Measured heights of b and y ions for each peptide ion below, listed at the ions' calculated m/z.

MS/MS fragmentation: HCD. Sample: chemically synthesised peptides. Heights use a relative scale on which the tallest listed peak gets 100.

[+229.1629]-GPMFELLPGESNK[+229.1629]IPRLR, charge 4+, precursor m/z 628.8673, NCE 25
499.302 44 y11+++
536.996 6 y12+++
748.449 100 y11++
791.396 19 b5+
904.480 19 b6+

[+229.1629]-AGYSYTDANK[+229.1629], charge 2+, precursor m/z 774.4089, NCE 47
301.207 85 b1+
358.229 100 b2+
376.276 49 y1+
490.319 29 y2+
521.292 64 b3+
561.356 43 y3+
608.324 60 b4+
676.383 10 y4+
771.387 14 b5+
777.430 8 y5+
872.435 4 b6+
940.494 5 y6+
987.462 29 b7+
1027.526 4 y7+

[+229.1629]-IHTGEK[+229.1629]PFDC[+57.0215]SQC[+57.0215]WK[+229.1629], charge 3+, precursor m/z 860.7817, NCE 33
343.254 69 b1+
376.276 46 y1+
480.313 31 b2+
562.355 23 y2+
562.845 54 b6++
581.361 15 b3+
684.906 8 b8++
722.386 31 y3+
742.419 100 b9++
767.425 23 b5+
822.434 8 b10++
850.444 8 y4+
907.460 23 y10++
929.980 8 b12++
937.476 8 y5+
1000.492 15 y12++
1051.016 23 y13++
1097.507 46 y6+
1119.545 38 y14++
1456.655 15 y9+

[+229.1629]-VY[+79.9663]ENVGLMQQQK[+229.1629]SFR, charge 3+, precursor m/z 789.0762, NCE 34
175.119 100 y1+
322.187 25 y2+
329.239 91 b1+
383.742 16 y4++
409.219 43 y3+
447.772 14 y5++
511.801 19 y6++
572.268 24 b2+
575.830 41 y7++
641.350 50 y8++
697.892 25 y9++
701.311 31 b3+
726.403 96 y10++
766.477 19 y4+
775.937 43 y11++
815.354 65 b4+
832.959 43 y12++
894.536 15 y5+
897.480 18 y13++
914.422 34 b5+
971.444 62 b6+
979.005 24 b12++
1018.995 39 y14++
1022.594 18 y6+
1084.528 35 b7+
1096.055 41 b14++
1150.653 17 y7+
1215.568 11 b8+
1281.693 14 y8+
1451.799 5 y10+

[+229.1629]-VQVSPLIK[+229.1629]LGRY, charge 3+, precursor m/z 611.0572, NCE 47
182.081 2 y1+
329.239 49 b1+
338.182 3 y2+
395.204 9 y3+
457.297 100 b2+
508.288 12 y4+
556.366 48 b3+
594.887 7 y8++
638.403 8 y9++
643.398 51 b4+
662.442 9 b8++
687.937 2 y10++
751.966 3 y11++
825.545 9 b11++
853.534 19 b6+
865.546 8 y5+
966.619 7 b7+
978.630 8 y6+
1091.714 4 y7+
1188.767 21 y8+
1275.799 16 y9+
1374.867 6 y10+
1502.926 5 y11+

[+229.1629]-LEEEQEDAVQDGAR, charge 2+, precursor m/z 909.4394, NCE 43
175.119 49 y1+
246.156 3 y2+
303.178 100 y3+
343.254 24 b1+
418.204 5 y4+
472.297 21 b2+
546.263 2 y5+
601.339 14 b3+
645.331 2 y6+
716.369 19 y7+
730.382 12 b4+
831.396 2 y8+
858.441 5 b5+
987.483 2 b6+
1102.510 12 b7+
1173.547 3 b8+

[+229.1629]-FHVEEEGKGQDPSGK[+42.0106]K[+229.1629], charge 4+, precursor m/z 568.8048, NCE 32
257.652 2 b2++
273.694 21 y2++
302.205 18 y3++
345.721 5 y4++
376.276 100 y1+
394.247 69 y5++
414.882 2 b9+++
451.761 4 y6++
546.381 26 y2+
593.309 30 b8++
603.403 84 y3+
621.819 13 b9++
685.849 18 b10++
690.435 30 y4+
743.362 98 b11++
787.488 12 y5+
791.889 4 b12++
835.405 8 b13++
863.915 6 b14++
902.514 3 y6+

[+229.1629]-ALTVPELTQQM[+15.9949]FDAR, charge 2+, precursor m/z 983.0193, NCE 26
175.119 3 y1+
246.156 43 y2+
301.207 11 b1+
414.291 21 b2+
515.339 25 b3+
614.407 100 b4+
840.503 4 b6+
953.587 8 b7+
1012.452 3 y8+
1054.635 4 b8+
1125.536 7 y9+
1310.752 3 b10+
1351.631 90 y11+
1450.699 12 y12+
1551.747 15 y13+
1664.831 8 y14+
1719.882 21 b13+

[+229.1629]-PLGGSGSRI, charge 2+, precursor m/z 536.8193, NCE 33
132.102 12 y1+
288.203 5 y2+
432.257 6 y4+
440.307 41 b2+
471.272 100 b8++
497.328 15 b3+
554.350 18 b4+
576.310 10 y6+
633.331 41 y7+
641.382 21 b5+
698.403 22 b6+
746.416 17 y8+
785.435 24 b7+

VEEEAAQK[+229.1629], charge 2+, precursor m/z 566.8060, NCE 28
229.118 47 b2+
323.708 5 y4++
358.161 26 b3+
376.276 71 y1+
388.229 2 y5++
452.750 24 y6++
487.203 18 b4+
504.334 91 y2+
517.272 8 y7++
558.241 20 b5+
575.371 100 y3+
629.278 17 b6+
646.409 61 y4+
757.336 6 b7+
775.451 27 y5+
904.494 27 y6+
1033.536 2 y7+

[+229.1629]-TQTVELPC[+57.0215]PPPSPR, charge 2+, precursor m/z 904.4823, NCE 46
175.119 40 y1+
272.172 27 y2+
331.218 52 b1+
359.204 4 y3+
456.257 14 y4+
459.276 52 b2+
553.309 20 y5+
560.324 74 b3+
650.362 39 y6+
659.393 48 b4+
788.435 100 b5+
810.393 4 y7+
901.519 25 b6+
907.445 17 y8+
1020.530 11 y9+
1149.572 3 y10+